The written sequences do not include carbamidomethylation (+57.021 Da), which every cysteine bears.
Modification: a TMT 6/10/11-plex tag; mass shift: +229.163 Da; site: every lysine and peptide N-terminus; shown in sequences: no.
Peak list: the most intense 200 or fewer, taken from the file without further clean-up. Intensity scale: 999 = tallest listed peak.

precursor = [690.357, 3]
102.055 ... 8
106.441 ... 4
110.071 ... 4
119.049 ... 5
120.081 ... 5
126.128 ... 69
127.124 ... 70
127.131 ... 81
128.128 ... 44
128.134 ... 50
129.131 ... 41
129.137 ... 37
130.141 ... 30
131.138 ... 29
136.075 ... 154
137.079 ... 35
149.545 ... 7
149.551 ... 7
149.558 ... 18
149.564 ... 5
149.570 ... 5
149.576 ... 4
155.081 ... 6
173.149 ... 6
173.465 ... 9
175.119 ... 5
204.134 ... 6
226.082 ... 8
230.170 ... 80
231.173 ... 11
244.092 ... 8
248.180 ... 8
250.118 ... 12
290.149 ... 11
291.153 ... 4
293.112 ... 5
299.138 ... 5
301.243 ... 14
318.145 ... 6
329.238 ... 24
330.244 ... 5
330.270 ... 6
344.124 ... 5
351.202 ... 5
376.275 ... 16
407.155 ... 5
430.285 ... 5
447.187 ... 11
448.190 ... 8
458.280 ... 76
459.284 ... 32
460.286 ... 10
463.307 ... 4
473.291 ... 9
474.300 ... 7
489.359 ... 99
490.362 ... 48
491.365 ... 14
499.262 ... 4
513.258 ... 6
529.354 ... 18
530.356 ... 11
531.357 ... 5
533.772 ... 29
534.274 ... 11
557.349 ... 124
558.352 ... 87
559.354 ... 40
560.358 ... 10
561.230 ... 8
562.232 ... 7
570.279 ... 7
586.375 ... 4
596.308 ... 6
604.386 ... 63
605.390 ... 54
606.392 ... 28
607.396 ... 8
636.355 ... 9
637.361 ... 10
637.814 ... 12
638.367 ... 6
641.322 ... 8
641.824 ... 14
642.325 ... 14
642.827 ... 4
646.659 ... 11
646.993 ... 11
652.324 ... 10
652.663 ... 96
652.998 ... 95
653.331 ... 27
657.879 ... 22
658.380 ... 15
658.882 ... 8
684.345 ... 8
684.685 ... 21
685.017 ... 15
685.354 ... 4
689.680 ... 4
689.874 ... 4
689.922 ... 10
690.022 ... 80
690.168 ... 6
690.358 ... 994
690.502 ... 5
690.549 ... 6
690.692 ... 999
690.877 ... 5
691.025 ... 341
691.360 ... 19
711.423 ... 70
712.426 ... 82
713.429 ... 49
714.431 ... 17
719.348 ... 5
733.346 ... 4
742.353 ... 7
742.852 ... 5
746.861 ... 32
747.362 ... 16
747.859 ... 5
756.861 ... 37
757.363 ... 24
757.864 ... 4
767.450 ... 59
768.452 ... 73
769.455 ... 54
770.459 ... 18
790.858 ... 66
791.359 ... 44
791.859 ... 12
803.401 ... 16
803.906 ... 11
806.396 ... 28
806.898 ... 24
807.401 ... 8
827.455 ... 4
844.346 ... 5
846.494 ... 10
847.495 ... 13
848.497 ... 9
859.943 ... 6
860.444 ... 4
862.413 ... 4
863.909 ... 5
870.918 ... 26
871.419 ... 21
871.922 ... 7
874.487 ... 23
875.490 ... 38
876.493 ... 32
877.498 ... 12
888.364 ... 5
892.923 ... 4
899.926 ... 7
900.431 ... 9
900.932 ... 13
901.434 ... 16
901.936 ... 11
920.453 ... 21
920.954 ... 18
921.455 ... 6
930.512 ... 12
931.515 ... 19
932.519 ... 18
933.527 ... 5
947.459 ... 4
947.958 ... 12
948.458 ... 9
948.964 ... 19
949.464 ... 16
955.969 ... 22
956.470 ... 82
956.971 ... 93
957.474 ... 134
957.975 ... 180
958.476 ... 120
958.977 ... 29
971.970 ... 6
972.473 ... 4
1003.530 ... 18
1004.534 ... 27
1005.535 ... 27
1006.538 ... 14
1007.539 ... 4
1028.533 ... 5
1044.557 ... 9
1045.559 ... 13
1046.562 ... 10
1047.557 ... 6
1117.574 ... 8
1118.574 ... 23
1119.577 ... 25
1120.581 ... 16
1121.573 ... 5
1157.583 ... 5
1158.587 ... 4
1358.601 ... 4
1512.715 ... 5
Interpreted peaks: y2 +KL (489.36); y3 +D (604.39); y4 +Y (767.45); y5 +Y (930.51); y6 +N (1044.56); y10 (1512.72); y10(2+) (756.86); y11(2+) +V (806.40); y12(2+) +E (870.92); b1 +V (329.24); b2 +E (458.28); b3 +V (557.35); b5 +PG (711.42); b6 +Y (874.49); y3-H2O (586.38); a1 (301.24); a2 (430.29); a3 (529.35); a6 (846.49); prec-NH3(3+) (684.69); prec(3+) (690.36); internal PGY (318.15); internal YDK (636.36); immonium E (102.06); immonium Y (136.08); whole tag (230.17); tag reporter (126.13); tag reporter (127.12); tag reporter (127.13); tag reporter (128.13); tag reporter (128.13); tag reporter (129.13); tag reporter (129.14); tag reporter (130.14); tag reporter (131.14); immonium Y 13C (137.08); whole tag 13C (231.17); b1 13C (330.24); b2 13C (459.28); b2 13C2 (460.29); y2 13C (490.36); y2 13C2 (491.37); a3 13C (530.36); a3 13C2 (531.36); b3 13C (558.35); b3 13C2 (559.35); b3 13C3 (560.36); prec-NH3(3+) 13C (685.02); prec-NH3(3+) 13C2 (685.35); prec(3+) 13C (690.69); prec(3+) 13C2 (691.03); prec(3+) 13C3 (691.36); y10(2+) 13C (757.36); y10(2+) 13C2 (757.86); y11(2+) 13C (806.90); y11(2+) 13C2 (807.40); y12(2+) 13C (871.42); y12(2+) 13C2 (871.92)
Top candidate: VEVPGYENYYDKL and a sodium ion in place of a proton (+21.982 Da), position not fixed by the fragments - fairly high
Source protein: Elongation factor 2 (CTHT_0033570, G0S5T7) | Position in protein: 833-845

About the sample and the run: The sample under study is from Thermochaetoides thermophila. Experimental condition: strain: CGMCC 3.17990; material: mycelium; medium: CCM medium; time: 3 days growth; temperature: 30, 50 and 55 °C mixed in one TMT set; fraction: 15. Peptides were generated by digestion with trypsin. Run on Q Exactive Plus, fragmented with HCD.